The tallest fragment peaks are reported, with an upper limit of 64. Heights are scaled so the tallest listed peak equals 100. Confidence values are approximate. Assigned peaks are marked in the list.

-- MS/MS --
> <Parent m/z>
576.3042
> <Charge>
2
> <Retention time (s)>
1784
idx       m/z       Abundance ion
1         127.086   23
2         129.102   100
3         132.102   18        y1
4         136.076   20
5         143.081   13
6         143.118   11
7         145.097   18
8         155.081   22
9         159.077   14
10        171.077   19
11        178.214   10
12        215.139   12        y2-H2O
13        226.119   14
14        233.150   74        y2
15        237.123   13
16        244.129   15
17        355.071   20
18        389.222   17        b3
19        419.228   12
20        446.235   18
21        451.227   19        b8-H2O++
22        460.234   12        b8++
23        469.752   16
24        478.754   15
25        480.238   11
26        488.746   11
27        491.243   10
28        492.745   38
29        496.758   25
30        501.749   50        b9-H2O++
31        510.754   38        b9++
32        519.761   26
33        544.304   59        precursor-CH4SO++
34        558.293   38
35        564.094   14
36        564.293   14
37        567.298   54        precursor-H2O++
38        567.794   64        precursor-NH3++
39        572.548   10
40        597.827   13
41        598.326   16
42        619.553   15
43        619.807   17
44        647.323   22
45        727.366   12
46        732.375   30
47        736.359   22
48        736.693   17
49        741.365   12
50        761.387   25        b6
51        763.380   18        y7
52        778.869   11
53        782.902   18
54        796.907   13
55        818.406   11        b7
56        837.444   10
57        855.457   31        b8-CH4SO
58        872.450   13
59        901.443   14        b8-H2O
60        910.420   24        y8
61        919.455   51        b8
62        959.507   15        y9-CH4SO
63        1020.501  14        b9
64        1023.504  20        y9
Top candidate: KLM(ox)KEDGTTL, probability 0.99
Mods: oxidation on M3
Chemical formula: C48H86N12O18S
Monoisotopic mass: 1150.5904 Da
Explained intensity: 44%
Backbone bonds with an ion: 7 of 9
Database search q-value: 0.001
Source protein: Dedicator of cytokinesis protein 2 (DOCK2, Q92608)
Location: 533-542
Observed mass: 1150.594 Da
Residues whose order the peaks leave open: K4-D6

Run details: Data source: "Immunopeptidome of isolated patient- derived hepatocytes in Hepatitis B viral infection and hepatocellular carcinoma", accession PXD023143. The sample is from Homo sapiens. Sample details: extract: HLA-I bound peptides (immunoprecipitation). Prep note: protease digestion skipped. Precursors were fragmented using HCD; instrument: Orbitrap Fusion Lumos.